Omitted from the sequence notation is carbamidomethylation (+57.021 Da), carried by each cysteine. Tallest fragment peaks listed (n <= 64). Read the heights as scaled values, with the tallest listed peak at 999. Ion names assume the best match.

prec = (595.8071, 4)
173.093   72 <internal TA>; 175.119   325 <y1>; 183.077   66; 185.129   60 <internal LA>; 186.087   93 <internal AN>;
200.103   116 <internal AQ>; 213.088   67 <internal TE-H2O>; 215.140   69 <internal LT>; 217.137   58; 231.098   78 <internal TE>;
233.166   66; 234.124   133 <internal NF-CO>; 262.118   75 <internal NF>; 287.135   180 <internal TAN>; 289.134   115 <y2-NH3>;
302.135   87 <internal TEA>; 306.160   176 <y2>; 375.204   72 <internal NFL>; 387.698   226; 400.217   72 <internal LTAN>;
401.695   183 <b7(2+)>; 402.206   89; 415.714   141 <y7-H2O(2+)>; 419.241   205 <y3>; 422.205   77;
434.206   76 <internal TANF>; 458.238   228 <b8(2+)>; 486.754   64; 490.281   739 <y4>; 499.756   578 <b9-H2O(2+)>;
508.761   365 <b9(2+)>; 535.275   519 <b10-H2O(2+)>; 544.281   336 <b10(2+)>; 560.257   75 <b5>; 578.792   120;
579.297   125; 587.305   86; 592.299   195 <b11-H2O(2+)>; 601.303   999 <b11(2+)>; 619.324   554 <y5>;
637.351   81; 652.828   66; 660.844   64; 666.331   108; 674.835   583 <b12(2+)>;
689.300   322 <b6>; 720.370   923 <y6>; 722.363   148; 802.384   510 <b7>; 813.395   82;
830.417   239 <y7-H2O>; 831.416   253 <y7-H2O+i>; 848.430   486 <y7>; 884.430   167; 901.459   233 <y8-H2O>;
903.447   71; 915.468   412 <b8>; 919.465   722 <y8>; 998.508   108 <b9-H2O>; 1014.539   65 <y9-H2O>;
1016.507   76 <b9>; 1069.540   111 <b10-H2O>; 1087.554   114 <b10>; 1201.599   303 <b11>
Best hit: N[+0.9840]GLHHEILTANFLAQTEALMR, high
Modifications: deamidation on N1 | Chemical formula: C104H166N30O32S | Matched intensity: 88% | Cleavages seen: 16 of 20 | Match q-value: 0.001 | Protein match: Glucose-6-phosphate isomerase (M513_06373, A0A085M671) | Organism: Trichuris suis | Measured neutral mass: 2379.199 Da | Residues whose order the peaks leave open: N1-H5

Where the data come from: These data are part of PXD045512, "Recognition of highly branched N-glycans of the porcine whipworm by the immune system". Taxonomy: Trichuris suis. The proteins had been digested by trypsin. Data acquired on Q Exactive.